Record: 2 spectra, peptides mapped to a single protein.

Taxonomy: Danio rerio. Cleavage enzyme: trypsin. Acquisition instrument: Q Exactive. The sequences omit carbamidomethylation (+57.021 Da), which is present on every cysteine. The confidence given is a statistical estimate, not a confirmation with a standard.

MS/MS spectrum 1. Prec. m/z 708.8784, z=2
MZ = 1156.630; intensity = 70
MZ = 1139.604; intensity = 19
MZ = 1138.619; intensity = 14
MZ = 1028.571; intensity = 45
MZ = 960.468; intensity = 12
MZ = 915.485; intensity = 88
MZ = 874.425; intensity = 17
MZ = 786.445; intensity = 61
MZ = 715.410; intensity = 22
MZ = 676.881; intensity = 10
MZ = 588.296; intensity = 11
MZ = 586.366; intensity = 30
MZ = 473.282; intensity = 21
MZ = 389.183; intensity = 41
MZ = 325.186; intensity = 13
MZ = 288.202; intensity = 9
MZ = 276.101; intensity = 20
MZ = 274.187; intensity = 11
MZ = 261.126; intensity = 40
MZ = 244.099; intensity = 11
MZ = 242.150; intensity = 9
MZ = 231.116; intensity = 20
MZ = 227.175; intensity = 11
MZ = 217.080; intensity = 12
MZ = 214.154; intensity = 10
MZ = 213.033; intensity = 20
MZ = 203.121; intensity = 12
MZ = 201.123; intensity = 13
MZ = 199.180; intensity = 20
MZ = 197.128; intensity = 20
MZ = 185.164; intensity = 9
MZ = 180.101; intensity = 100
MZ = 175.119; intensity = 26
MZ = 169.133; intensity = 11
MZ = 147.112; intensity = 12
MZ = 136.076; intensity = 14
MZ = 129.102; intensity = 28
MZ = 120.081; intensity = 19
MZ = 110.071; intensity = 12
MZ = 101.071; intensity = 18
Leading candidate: IM(+15.99)QLEAELGQLR (near certain)
Assignments:
* 175.12 = y1
* 288.20 = y2
* 473.28 = y4
* 586.37 = y5
* 715.41 = y6
* 786.45 = y7
* 915.49 = y8
* 1028.57 = y9
* 1156.63 = y10
* 261.13 = b2
* 389.18 = b3
* 1138.62 = y10-H2O
* 1139.60 = y10-NH3
* 197.13 = b2-CH4SO
* 325.19 = b3-CH4SO
* 676.88 = precursor-CH4SO++
* 214.15 = int. QL-CO
* 242.15 = int. QL
* 276.10 = int. M(+15.99)Q
* 101.07 = imm(Q)

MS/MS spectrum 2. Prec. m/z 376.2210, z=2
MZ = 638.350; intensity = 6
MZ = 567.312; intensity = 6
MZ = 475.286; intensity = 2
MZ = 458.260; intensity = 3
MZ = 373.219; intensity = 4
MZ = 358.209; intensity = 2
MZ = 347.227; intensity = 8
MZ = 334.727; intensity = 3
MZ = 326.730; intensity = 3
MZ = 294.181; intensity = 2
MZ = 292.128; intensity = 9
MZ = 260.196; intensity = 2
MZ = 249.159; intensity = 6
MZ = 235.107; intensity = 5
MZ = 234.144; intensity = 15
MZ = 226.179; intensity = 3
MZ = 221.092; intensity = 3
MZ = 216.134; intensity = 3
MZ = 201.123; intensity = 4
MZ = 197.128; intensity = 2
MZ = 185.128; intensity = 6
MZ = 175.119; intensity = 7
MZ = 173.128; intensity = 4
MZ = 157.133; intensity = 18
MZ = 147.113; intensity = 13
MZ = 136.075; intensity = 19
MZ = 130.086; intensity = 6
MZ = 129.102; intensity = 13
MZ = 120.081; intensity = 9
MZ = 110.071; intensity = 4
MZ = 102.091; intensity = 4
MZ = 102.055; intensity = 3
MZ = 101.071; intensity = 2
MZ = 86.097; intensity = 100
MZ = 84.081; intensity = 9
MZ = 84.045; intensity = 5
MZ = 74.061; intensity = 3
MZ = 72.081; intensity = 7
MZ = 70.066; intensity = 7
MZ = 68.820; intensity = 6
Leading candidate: LAGYLSK (near certain)
Assignments:
* 147.11 = y1
* 234.14 = y2
* 347.23 = y3
* 567.31 = y5
* 638.35 = y6
* 185.13 = b2
* 129.10 = y1-H2O
* 130.09 = y1-NH3
* 216.13 = y2-H2O
* 157.13 = a2
* 173.13 = int. LS-CO
* 201.12 = int. LS
* 221.09 = int. GY
* 292.13 = int. AGY
* 84.08 = imm(K-NH3)
* 86.10 = imm(L/I)
* 136.08 = imm(Y)

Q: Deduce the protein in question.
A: Zgc:92380 (zgc:92380, E7FAL7).

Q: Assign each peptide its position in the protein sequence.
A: LAGYLSK (68-74), IMQLEAELGQLR (320-331).

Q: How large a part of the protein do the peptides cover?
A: covered=19; length=501 residues; coverage=4%